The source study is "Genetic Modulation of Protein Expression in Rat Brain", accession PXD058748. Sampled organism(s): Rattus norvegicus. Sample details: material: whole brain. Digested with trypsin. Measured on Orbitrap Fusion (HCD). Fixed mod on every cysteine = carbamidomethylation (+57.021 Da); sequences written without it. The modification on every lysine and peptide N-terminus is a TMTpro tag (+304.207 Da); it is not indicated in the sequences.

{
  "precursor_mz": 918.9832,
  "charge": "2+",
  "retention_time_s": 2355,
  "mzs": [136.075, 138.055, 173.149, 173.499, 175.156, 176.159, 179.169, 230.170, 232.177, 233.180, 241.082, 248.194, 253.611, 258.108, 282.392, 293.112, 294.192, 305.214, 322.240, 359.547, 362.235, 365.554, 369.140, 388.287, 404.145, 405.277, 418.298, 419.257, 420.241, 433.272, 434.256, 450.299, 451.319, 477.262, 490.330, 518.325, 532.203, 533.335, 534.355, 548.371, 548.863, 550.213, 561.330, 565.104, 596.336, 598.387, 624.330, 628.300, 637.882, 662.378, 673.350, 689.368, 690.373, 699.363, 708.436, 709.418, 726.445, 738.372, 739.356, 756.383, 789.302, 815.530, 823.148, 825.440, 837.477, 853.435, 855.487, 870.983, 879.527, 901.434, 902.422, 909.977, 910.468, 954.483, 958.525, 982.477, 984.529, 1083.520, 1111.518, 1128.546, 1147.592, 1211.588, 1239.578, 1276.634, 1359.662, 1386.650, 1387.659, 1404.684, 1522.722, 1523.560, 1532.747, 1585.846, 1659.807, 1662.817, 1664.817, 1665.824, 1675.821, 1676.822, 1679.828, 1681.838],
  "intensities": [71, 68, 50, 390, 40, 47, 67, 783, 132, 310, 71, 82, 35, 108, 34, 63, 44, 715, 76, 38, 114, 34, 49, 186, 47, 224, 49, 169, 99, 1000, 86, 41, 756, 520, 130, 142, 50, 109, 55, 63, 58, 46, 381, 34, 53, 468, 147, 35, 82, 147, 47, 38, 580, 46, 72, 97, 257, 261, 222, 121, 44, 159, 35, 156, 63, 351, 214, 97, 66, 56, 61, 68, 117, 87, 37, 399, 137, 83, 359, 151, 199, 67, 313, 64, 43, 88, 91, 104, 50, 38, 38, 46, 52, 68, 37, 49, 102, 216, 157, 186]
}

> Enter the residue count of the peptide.
It has 9 residues.

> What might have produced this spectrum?
#1 QQEYEEQFK (0.99)

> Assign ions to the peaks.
{"immonium Y": 136.075, "int(QE)": 258.108, "int(EY)": 293.112, "tag ion": 305.214, "a1": 405.277, "b1": 433.272, "y1": 451.319, "a2": 533.335, "int(QEYE)": 550.213, "b2": 561.330, "y2": 598.387, "a3": 662.378, "b3-NH3": 673.350, "b3": 690.373, "y3-H2O": 708.436, "y3-NH3": 709.418, "y3": 726.445, "a4": 825.440, "y4-H2O": 837.477, "b4": 853.435, "y4": 855.487, "prec-H2O++": 909.977, "prec-NH3++": 910.468, "a5": 954.483, "b5": 982.477, "y5": 984.529, "a6": 1083.520, "b6": 1111.518, "y6": 1147.592, "a7": 1211.588, "b7": 1239.578, "y7": 1276.634, "b8": 1386.650, "y8-NH3": 1387.659, "y8": 1404.684}

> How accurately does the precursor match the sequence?
Calculated m/z 918.9848 implies an error of -1.8 ppm.

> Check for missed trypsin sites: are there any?
No missed cleavages.

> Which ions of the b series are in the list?
b1, b2, b3, b4, b5, b6, b7 and b8.

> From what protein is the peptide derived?
NEFA-interacting nuclear protein NIP30 (Psme3ip1, Q6AY90), residues 66 to 74 (shared; other genes: 1).